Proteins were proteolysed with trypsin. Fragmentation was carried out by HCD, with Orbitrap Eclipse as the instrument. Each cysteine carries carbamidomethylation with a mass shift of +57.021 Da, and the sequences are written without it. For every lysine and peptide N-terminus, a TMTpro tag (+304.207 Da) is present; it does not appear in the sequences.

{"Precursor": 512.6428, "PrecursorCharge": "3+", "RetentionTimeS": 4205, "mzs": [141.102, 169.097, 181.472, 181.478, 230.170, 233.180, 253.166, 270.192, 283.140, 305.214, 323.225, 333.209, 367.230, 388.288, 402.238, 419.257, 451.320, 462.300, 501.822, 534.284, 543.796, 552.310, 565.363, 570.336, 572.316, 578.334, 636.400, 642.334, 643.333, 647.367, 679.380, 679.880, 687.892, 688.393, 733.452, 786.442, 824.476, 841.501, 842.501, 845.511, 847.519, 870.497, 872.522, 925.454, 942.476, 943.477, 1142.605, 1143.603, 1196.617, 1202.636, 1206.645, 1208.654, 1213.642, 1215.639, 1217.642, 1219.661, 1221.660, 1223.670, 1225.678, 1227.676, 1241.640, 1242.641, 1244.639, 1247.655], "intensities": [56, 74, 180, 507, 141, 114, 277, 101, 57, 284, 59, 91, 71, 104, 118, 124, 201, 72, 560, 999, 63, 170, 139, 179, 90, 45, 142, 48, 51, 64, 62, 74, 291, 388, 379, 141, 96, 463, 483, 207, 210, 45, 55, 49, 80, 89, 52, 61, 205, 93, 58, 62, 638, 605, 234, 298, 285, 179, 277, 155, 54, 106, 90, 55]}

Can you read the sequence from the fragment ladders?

With a charge of 3+, the precursor at m/z 512.6428 amounts to 1534.907 Da as a neutral molecule.

y ladder from the C-terminus, baseline water + proton = 19.018:
y1 451.320: +432.302 = K(+304.21)
y2 565.363: +114.043 = N
y3 636.400: +71.037 = A
y4 733.452: +97.052 = P
End of the y ladder to MH+: 802.46 = an unassigned stretch

The b series is read from the N-terminus and starts from a proton (1.007):
b1 419.257: +418.250 = N with the terminal +304.21
b2 534.284: +115.027 = D
b3 647.367: +113.083 = L/I

b 647.367 plus y 733.452 differs from the neutral mass plus two protons by 156.10 = R

The sequence assigned to this spectrum is NDLRPANK, and its computed mass is 1534.908 Da. Caveat: nothing in these steps tells L from I.

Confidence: 0.99
Peak labels: 534.284 b_2; 501.822 y_6++; 733.452 y_4; 305.214 tag ion; 451.320 y_1; 636.400 y_3; 786.442 b_4-NH3; 565.363 y_2; 419.257 b_1; 402.238 b_4++; 367.230 y_4++; 647.367 b_3; 283.140 PAN internal; 872.522 y_5-NH3